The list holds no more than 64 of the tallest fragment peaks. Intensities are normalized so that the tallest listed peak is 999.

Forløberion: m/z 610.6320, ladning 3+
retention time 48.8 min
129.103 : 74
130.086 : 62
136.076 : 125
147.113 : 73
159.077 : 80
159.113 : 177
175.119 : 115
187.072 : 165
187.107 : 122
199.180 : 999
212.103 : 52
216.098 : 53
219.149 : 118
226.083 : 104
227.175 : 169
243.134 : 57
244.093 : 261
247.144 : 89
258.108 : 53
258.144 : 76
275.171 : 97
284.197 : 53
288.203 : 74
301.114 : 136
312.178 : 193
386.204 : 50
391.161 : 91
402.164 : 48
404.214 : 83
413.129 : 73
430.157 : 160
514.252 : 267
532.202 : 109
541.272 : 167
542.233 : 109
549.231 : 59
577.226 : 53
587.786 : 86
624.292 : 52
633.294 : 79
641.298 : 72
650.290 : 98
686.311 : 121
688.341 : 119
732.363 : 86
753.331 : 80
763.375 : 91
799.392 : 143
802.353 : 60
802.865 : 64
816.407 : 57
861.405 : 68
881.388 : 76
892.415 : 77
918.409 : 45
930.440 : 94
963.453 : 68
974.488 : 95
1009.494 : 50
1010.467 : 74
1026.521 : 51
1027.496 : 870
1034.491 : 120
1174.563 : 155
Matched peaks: y1 (147.113), y3 (275.171), y4 (404.214), y5 (541.272), y6 (688.341), y7 (816.407), y8 (930.440), y9 (1027.496), y9++ (514.252), y10 (1174.563), y10++ (587.786), y14++ (802.353), b2 (227.175), b3 (284.197), y1-H2O (129.103), y1-NH3 (130.086), y3-NH3 (258.144), y4-H2O (386.204), y9-H2O (1009.494), y9-NH3 (1010.467), a2 (199.180), internal GE-CO (159.077), internal GE (187.072), internal PN (212.103), internal EN-CO (216.098), internal EN-H2O (226.083), internal EN (244.093), internal EGA (258.108), internal GEN (301.114), internal NEF (391.161), internal GENE (430.157), internal QFHE (542.233), internal PNQFH (624.292), internal PNQFHE (753.331)
What it could be:
* LIGENEFPNQFHEGAK | high
PTMs: none
Chemical formula: C82H120N22O26
Monoisotopic mass: 1828.8744 Da
Bond coverage: 11 of 15
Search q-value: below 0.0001
Protein: Gliding motility protein MglB (mglB, Q1DB03)
Organism: Myxococcus xanthus
Measured neutral mass: 1828.874 Da

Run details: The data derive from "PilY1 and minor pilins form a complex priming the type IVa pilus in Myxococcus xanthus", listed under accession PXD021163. The origin of the sample is Myxococcus xanthus DK 1622. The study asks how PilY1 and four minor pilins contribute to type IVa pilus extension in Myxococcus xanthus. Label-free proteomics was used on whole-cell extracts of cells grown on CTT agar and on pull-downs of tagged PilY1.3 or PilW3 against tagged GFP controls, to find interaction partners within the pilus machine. Sample details: strain: DK1622 derivative. For digestion, trypsin was used. Instrument of acquisition: Q Exactive.